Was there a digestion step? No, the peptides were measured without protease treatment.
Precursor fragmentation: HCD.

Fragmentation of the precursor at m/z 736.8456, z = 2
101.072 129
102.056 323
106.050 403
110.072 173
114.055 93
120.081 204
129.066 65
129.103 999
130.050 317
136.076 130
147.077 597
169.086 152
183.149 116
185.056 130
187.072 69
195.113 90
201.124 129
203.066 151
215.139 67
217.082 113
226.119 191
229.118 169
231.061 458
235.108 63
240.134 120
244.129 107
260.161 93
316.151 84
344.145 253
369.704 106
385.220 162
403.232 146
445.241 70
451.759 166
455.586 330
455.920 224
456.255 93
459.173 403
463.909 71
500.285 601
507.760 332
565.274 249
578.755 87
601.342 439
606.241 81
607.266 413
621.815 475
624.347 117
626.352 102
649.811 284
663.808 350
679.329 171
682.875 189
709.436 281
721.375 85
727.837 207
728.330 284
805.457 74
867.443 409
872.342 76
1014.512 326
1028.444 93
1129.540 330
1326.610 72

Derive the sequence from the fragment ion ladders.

The precursor is at m/z 736.8456, its charge is 2+, and its neutral mass is 1471.677 Da.

Start at 19.018 (water plus a proton) and follow the y series from the C-terminus:
y1 147.077: +128.059 = Q
y2 260.161: +113.084 = L/I
y4 445.241: +185.080 = a mass that would fit A + N, or G + Q
y5 601.342: +156.101 = R
y7 867.443: +266.101 = a mass that would fit E + H
y8 1014.512: +147.069 = F
y9 1129.540: +115.028 = D
From the end of the y ladder to the whole peptide (MH+): 343.14 = unidentified residues

For the b series, read from the N-terminus and start from a proton (1.007):
b2 231.061: +230.054 = possibly D + D
b3 344.145: +113.084 = L/I
b4 459.173: +115.028 = D
b5 606.241: +147.068 = F
b7 872.342: +266.101 = a mass that would fit E + H
b8 1028.444: +156.102 = R
b? 1326.610: +298.166 = unidentified residues
Between the last b ion and the whole peptide (MH+ - H2O): 128.06 = Q

Together the steps give [230.054]LDF[266.101]R[185.080]LQ, with each open stretch written as its mass. Each L may be isoleucine.

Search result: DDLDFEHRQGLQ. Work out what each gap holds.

230.054 = DD (calculated 230.054)
266.101 = EH (calculated 266.102)
185.080 = QG (calculated 185.080)
Peptide mass: 1471.669 Da (calculated).

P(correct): 0.99
Explained peaks: 101.072 (imm. Q); 102.056 (imm. E); 110.072 (imm. H); 120.081 (imm. F); 129.066 (y1-18); 130.050 (y1-17); 147.077 (y1); 201.124 (internal-DL-28); 203.066 (a2); 229.118 (internal-DL); 231.061 (b2); 260.161 (y2); 316.151 (a3); 344.145 (b3); 369.704 (y6^2); 445.241 (y4); 459.173 (b4); 507.760 (y8^2); 565.274 (y9^2); 578.755 (b9^2); 601.342 (y5); 606.241 (b5); 607.266 (b10^2); 621.815 (y10^2); 663.808 (b11^2); 679.329 (y11^2); 721.375 (y6-17); 727.837 (prec-18^2); 728.330 (prec-17^2); 867.443 (y7); 872.342 (b7); 1014.512 (y8); 1028.444 (b8); 1129.540 (y9); 1326.610 (b11)